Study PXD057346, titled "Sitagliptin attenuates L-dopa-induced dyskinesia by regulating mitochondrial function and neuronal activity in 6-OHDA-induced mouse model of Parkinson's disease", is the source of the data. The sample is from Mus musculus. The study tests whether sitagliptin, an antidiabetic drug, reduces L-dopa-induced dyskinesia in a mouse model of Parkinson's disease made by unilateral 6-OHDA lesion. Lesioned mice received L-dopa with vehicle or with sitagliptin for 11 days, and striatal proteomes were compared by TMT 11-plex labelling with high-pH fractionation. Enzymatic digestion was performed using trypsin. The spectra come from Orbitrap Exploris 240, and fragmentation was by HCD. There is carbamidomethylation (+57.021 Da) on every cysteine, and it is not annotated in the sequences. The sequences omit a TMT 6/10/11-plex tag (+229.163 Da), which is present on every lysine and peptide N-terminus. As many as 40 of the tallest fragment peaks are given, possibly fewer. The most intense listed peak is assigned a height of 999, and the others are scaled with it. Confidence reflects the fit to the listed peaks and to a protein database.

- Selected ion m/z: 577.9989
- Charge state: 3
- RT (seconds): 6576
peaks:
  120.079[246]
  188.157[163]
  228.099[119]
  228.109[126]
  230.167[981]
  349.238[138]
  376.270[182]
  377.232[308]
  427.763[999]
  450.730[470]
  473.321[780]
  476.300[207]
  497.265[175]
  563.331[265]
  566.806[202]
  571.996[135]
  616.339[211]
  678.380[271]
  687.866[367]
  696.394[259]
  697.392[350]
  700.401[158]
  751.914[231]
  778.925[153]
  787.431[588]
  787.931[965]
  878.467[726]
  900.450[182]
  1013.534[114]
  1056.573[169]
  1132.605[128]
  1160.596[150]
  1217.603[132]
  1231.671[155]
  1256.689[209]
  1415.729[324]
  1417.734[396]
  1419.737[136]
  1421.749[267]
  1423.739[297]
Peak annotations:
ion	m/z
immonium F	120.079
tag ion	230.167
a1	349.238
y1	376.270
b1	377.232
y2	473.321
b2	476.300
b3	563.331
p-H2O+++	571.996
y10++	678.380
b6	900.450
b7	1013.534
y7	1056.573
a8	1132.605
b8	1160.596
y9	1256.689
Ranking:
* FVSISDLFVPK and a sodium ion in place of a proton (+21.982 Da), position not fixed by the fragments	90%
Taxon: Mus musculus